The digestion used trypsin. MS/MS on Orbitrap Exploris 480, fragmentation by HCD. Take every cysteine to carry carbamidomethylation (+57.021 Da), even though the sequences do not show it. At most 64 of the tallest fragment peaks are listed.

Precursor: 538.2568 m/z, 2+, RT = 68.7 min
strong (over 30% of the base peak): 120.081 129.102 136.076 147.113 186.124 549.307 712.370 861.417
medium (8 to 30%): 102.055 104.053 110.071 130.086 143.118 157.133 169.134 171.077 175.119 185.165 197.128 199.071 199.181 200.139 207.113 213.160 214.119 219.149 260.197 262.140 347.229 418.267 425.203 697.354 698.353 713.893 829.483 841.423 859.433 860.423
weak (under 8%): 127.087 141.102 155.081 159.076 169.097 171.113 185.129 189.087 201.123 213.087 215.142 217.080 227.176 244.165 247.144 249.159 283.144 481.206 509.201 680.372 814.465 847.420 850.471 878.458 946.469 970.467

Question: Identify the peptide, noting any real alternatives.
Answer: ESFYMASLK
Match confidence: 90%
Runners-up: none close

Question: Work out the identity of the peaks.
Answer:
  102.055 a1
  104.053 imm M
  120.081 imm F
  129.102 y1-H2O
  130.086 y1-NH3
  136.076 imm Y
  147.113 y1
  159.076 int AS
  189.087 a2
  199.071 b2-H2O
  201.123 y4-NH3++
  217.080 b2
  260.197 y2
  347.229 y3
  418.267 y4
  509.201 b4-H2O
  549.307 y5
  712.370 y6
  841.423 y7-H2O
  859.433 y7
  946.469 y8